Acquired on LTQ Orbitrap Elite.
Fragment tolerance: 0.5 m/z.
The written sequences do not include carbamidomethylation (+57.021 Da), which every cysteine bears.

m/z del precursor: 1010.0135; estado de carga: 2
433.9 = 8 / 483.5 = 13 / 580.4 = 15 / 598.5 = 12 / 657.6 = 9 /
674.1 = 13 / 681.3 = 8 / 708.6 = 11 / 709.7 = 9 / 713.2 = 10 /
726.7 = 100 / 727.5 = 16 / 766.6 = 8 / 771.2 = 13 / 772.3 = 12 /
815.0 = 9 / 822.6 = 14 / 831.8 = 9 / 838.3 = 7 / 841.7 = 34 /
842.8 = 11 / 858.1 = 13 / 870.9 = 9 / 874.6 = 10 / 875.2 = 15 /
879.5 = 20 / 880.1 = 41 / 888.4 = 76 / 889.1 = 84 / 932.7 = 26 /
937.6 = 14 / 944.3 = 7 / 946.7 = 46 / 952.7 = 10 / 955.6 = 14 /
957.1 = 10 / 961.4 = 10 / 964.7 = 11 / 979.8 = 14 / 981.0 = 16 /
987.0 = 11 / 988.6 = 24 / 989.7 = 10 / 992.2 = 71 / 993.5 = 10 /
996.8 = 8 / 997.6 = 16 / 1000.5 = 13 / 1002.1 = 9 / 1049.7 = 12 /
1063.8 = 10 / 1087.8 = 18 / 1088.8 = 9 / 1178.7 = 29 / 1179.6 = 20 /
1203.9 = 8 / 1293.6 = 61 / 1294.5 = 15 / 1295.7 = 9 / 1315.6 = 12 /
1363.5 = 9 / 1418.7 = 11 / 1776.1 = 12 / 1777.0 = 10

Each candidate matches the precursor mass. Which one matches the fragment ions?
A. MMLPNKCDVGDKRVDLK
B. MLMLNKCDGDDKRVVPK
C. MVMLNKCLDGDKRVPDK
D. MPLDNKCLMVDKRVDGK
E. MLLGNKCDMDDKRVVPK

(E)
Matched b and y ions per candidate: 4 for A, 11 for B, 2 for C, 2 for D and 14 for E.

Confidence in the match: 99%
Peak annotations: 580.4 (y5-H2O) | 598.5 (y5) | 657.6 (b6) | 708.6 (y6-H2O) | 726.7 (y6) | 727.5 (y6 iso1) | 831.8 (y14²⁺) | 841.7 (y7) | 842.8 (y7 iso1) | 888.4 (y15²⁺) | 932.7 (b8) | 1063.8 (b9) | 1087.8 (y9) | 1088.8 (y9 iso1) | 1178.7 (b10) | 1179.6 (b10 iso1) | 1293.6 (b11) | 1294.5 (b11 iso1) | 1776.1 (b15) | 1777.0 (b15 iso1)